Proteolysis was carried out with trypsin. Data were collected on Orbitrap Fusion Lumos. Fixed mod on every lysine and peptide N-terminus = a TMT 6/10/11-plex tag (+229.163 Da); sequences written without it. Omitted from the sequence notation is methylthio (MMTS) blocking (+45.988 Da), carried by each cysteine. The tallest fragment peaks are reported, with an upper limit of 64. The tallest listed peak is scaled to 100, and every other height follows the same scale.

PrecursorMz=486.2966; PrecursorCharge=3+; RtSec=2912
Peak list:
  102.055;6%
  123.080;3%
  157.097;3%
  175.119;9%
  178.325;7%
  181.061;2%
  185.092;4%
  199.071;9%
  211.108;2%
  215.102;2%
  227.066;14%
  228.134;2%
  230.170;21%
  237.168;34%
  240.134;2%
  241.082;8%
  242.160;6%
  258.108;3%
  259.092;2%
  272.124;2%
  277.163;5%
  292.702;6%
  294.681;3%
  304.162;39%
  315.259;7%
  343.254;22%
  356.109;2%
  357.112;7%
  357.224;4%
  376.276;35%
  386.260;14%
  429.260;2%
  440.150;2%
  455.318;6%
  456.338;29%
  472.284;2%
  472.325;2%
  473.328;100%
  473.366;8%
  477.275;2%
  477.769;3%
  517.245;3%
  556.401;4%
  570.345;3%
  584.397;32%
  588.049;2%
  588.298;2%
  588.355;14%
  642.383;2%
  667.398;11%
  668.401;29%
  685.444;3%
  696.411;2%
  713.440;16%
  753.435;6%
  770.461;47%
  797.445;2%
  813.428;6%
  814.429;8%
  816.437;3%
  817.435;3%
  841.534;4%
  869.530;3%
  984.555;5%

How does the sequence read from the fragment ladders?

Precursor (3+) at m/z 486.2966: neutral mass 1455.868 Da.

y series, read from the C-terminus, starting from water plus a proton (19.018):
y1 376.276: +357.258 = K(+229.16)
y2 473.328: +97.052 = P
y3 588.355: +115.027 = D
Step from the last y ion to MH+: 868.52 = an unread stretch

b ions: N-terminus first, starting mass one proton (1.007):
b1 343.254: +342.247 = L/I with the terminal +229.16
b2 456.338: +113.084 = L/I
b3 584.397: +128.059 = Q
b4 713.440: +129.043 = E
b5 770.461: +57.021 = G
b6 869.530: +99.069 = V
b7 984.555: +115.025 = D
Gap from the last b ion to MH+ - H2O: 454.31 = a gap consistent with K(+229.16) + P

It matches ILQEGVDPK, which is 1455.870 Da by calculation. The ladders do not distinguish L from I.

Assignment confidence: high
Assignments: y_1 376.276, y_2 473.328, y_2++ 237.168, y_3 588.355, y_3++ 294.681, b_1 343.254, b_2 456.338, b_3 584.397, b_4 713.440, b_5 770.461, b_6 869.530, b_7 984.555, y_2-H2O 455.318, y_3-H2O 570.345, b_4-NH3 696.411, b_5-NH3 753.435, a_1 315.259, a_3 556.401, a_4 685.444, a_6 841.534, internal GV 157.097, internal VD 215.102, internal QE 258.108, internal GVD 272.124, immonium E 102.055, whole tag 230.170